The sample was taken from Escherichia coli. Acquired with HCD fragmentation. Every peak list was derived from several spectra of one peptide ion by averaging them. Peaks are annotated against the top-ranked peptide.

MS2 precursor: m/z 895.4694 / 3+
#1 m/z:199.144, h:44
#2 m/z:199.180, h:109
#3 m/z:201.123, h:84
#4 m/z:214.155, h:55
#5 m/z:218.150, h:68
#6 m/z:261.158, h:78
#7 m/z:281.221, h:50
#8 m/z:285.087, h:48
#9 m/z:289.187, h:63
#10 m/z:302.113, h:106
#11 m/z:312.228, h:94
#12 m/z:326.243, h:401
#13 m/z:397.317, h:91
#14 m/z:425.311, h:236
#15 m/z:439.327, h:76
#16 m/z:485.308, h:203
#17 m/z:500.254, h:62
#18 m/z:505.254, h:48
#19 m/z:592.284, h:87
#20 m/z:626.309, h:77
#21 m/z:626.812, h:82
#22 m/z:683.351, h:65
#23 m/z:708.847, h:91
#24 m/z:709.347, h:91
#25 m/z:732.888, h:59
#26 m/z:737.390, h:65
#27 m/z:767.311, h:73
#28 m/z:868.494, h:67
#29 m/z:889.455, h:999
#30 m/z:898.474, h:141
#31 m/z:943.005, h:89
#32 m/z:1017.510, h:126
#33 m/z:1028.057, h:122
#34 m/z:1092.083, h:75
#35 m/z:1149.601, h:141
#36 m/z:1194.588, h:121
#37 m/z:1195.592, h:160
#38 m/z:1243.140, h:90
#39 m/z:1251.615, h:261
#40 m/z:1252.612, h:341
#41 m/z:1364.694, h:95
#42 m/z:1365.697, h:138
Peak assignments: b2 (201.12); y9-H2O++ (500.25); y4 (505.25); y5 (592.28); y8 (889.46); b15++ (898.47); y16++ (943.01); y9 (1017.51); y18++ (1028.06); y19++ (1092.08); y20++ (1149.60)
Candidate: SLWDQGIILRDQNKQPSLSGC[Carbamidomethyl]LR 90%
Modifications: carbamidomethylation on C21
From protein: Histidinol-phosphate aminotransferase (hisC, P06986)